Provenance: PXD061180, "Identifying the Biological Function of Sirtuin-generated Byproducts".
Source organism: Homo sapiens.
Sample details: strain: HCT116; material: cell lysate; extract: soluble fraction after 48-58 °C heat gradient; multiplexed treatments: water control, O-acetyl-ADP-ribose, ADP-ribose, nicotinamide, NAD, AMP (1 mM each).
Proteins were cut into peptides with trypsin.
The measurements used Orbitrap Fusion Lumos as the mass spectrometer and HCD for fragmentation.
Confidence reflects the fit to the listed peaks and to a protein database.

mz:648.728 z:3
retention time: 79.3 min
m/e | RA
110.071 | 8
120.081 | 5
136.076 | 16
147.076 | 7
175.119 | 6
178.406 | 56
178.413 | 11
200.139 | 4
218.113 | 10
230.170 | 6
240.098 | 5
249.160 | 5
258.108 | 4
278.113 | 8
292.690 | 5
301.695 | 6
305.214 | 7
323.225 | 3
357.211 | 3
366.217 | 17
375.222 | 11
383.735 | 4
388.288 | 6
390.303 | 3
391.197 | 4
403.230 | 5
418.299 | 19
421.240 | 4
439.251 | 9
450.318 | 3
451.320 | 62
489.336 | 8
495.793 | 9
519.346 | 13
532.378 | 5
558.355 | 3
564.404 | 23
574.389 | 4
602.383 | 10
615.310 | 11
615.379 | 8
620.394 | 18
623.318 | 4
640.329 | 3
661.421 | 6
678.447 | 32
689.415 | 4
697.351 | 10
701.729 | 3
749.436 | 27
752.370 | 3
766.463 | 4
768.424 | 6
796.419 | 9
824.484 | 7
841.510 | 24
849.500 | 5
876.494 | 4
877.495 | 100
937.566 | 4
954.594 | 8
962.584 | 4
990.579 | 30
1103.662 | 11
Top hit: [TMTpro]-LTTEQILYNIK[TMTpro]
Assignment confidence: firm
Modifications: a TMTpro tag on the N-terminus and a TMTpro tag on K11
Molecular formula: C77[13C]14H152N16[15N]4O25
Intensity explained: 61%
Bond coverage: 10 of 10
Measured neutral mass: 1943.162 Da
Ion assignments:
451.320	y1
564.404	y2
678.447	y3
841.510	y4
954.594	y5
418.299	b1
519.346	b2
620.394	b3
749.436	b4
877.495	b5
990.579	b6
1103.662	b7
661.421	y3-NH3
824.484	y4-NH3
937.566	y5-NH3
602.383	b3-H2O
390.303	a1
849.500	a5
962.584	a6
240.098	int EQ-H2O
258.108	int EQ
278.113	int YN
391.197	int LYN
136.076	immonium Y
305.214	intact tag